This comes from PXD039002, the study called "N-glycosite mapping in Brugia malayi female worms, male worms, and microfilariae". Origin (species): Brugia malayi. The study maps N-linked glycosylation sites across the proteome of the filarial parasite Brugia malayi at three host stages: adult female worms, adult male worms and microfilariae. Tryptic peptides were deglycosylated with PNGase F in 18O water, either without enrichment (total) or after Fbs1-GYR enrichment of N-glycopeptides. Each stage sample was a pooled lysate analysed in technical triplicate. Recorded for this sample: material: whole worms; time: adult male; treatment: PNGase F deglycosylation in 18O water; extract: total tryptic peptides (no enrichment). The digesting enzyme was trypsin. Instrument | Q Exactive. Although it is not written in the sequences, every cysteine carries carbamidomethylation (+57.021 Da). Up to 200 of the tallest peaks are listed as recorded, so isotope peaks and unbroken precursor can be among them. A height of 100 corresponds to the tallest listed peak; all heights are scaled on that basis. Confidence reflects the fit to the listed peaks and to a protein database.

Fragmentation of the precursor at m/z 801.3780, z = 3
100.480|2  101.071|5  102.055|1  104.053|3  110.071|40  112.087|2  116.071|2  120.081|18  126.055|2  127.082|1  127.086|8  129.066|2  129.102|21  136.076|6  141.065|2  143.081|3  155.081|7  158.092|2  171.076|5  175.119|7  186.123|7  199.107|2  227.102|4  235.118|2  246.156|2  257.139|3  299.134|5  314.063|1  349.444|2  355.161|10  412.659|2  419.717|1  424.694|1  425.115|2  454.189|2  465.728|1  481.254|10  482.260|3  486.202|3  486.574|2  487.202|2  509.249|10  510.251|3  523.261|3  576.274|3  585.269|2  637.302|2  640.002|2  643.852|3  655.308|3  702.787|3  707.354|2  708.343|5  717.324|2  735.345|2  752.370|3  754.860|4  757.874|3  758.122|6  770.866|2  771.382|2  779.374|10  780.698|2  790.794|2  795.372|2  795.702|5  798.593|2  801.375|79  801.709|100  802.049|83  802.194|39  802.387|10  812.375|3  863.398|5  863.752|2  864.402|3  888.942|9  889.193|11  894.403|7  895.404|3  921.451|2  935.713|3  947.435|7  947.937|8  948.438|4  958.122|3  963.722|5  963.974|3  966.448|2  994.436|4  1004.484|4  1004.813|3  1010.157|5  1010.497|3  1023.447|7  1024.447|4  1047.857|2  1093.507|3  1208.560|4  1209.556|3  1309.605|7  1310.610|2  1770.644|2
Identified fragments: [(175.119, "y(1) +R"), (246.156, "y(2) +A"), (523.261, "y(4) +NY"), (637.302, "y(5) +N"), (708.343, "y(6) +A"), (779.374, "y(7) +A"), (894.403, "y(8) +D"), (1023.447, "y(9) +E"), (576.274, "y(10)(2+) +K"), (1208.560, "y(11) +G"), (1309.605, "y(12) +T"), (655.308, "y(12)(2+)"), (947.435, "y(17)(2+)"), (509.249, "b(4)"), (735.345, "b(6) +PE"), (863.398, "b(7) +Q"), (994.436, "b(8) +M"), (1093.507, "b(9) +V"), (754.860, "b(13)(2+)"), (812.375, "b(14)(2+) +D"), (158.092, "y(1)-17"), (355.161, "b(3)-17"), (717.324, "b(6)-18"), (481.254, "a(4)"), (966.448, "a(8)"), (795.372, "precursor-18(3+)"), (795.702, "precursor-17(3+)"), (801.375, "precursor(3+)"), (143.081, "internal-AA"), (186.123, "internal-GK"), (199.107, "internal-PE-28"), (227.102, "internal-PE"), (235.118, "internal-HP"), (486.202, "internal-PEQM"), (585.269, "internal-PEQMV"), (101.071, "immonium Q"), (102.055, "immonium E"), (104.053, "immonium M"), (110.071, "immonium H"), (112.087, "immonium R-17"), (120.081, "immonium F"), (136.076, "immonium Y"), (482.260, "a(4)+i"), (510.251, "b(4)+i"), (801.709, "precursor(3+)+i"), (802.049, "precursor(3+)+2i"), (802.387, "precursor(3+)+3i"), (864.402, "b(7)+i"), (895.404, "y(8)+i"), (947.937, "y(17)(2+)+i"), (948.438, "y(17)(2+)+2i"), (1024.447, "y(9)+i"), (1209.556, "y(11)+i"), (1310.610, "y(12)+i")]
Potential peptides: {"(-17.03)-QLFHPEQMVTGKEDAANNYAR": "confident"}
Mods: cyclisation to pyroglutamate on the N-terminus | Chemical formula: C104H156N30O34S | Monoisotopic mass: 2401.1121 Da | Mass error: +0.0 ppm | Share of listed intensity explained: 72% | Bonds covered: 15 of 20 | Protein match: Tubulin alpha chain (Bm2748, A0A4E9EU60) | Location: 84-104 | Organism: Brugia malayi | Neutral mass: 2401.112 Da | Order taken from the database: Q1-H4, P5-E6, N18-Y19